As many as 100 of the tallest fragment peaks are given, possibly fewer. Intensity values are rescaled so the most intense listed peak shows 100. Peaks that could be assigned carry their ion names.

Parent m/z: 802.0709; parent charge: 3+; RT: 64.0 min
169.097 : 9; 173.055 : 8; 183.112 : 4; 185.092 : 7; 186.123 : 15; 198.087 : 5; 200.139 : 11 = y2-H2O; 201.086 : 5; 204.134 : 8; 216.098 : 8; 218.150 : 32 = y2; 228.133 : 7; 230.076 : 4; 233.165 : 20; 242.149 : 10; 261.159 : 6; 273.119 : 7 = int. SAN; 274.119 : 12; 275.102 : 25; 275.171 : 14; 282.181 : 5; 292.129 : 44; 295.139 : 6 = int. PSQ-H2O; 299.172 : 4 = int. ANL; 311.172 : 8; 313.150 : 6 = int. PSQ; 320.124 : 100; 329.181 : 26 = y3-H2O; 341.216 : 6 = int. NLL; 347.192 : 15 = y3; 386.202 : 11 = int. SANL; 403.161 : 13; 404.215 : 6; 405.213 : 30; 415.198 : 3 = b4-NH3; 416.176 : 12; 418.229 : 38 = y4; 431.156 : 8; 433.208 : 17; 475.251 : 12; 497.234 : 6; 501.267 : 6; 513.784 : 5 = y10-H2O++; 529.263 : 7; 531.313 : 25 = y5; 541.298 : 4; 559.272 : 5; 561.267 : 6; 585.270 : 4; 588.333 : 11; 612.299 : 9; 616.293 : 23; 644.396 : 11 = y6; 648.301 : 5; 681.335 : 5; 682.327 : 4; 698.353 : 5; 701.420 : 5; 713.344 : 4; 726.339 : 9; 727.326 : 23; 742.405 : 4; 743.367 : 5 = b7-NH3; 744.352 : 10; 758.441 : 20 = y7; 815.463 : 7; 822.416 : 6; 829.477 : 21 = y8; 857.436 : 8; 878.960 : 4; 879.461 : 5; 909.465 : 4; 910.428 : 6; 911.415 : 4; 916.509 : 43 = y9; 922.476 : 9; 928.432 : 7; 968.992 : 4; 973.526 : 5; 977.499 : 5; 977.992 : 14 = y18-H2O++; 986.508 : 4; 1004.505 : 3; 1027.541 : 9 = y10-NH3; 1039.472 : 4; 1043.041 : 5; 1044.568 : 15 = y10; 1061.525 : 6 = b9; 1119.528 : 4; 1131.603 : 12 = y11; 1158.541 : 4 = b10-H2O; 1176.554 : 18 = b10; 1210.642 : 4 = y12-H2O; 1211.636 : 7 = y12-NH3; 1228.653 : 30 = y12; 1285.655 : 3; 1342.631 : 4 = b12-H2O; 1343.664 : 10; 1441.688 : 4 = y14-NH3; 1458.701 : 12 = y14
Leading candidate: NGFIQSLK[Carboxymethyl]DDPSQSANLLAEAK
How sure: medium, 70%
Alternative assignments: anything else - very low, 30%

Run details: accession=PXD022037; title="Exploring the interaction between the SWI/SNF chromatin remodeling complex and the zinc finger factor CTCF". Species: Homo sapiens. The digestion used trypsin. Spectra were recorded on Q Exactive HF using HCD fragmentation.